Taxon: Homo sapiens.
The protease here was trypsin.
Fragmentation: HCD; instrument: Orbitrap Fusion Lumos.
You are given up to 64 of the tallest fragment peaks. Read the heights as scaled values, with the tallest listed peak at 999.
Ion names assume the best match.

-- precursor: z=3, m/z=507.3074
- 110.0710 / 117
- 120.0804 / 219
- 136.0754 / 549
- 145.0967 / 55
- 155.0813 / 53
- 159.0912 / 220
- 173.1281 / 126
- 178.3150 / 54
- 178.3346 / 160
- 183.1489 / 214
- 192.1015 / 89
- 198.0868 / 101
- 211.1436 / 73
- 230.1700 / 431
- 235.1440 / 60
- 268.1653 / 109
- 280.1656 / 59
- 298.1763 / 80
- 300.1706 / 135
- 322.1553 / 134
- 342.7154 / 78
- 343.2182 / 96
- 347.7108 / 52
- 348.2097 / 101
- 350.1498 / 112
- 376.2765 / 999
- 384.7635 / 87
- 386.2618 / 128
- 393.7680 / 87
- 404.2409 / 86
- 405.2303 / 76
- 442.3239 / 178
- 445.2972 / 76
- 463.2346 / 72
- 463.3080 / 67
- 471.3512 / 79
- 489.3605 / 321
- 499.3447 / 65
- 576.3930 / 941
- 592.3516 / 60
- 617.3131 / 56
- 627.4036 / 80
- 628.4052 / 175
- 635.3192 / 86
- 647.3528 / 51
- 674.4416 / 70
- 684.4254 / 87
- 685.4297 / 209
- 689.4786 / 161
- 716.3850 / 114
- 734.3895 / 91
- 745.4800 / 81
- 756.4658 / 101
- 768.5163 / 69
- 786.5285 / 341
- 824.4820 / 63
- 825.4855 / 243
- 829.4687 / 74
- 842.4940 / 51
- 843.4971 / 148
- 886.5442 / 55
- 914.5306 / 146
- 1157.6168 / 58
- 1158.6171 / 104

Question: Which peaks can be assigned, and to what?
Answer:
- y1, 376.2765
- y2, 489.3605
- y3, 576.3930
- y4, 689.4786
- y5, 786.5285
- y5^2+, 393.7680
- b5, 635.3192
- b6, 734.3895
- y2-H2O, 471.3512
- y5-H2O, 768.5163
- y5-H2O^2+, 384.7635
- b2-H2O, 155.0813
- b3-H2O, 268.1653
- b5-H2O, 617.3131
- b6-H2O, 716.3850
- a2, 145.0967
- int. PL-CO, 183.1489
- int. PL, 211.1436
- int. PLS-H2O, 280.1656
- int. PLS, 298.1763
- int. LW, 300.1706
- int. WY-CO, 322.1553
- int. WY, 350.1498
- int. LWY, 463.2346
- immonium Y, 136.0754
- immonium W, 159.0912
- whole tag, 230.1700

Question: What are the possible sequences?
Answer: ATLWYVPLSLK(tmt)
P(correct): 99%
Next best: n/a

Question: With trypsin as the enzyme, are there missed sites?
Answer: Missed cleavages: none.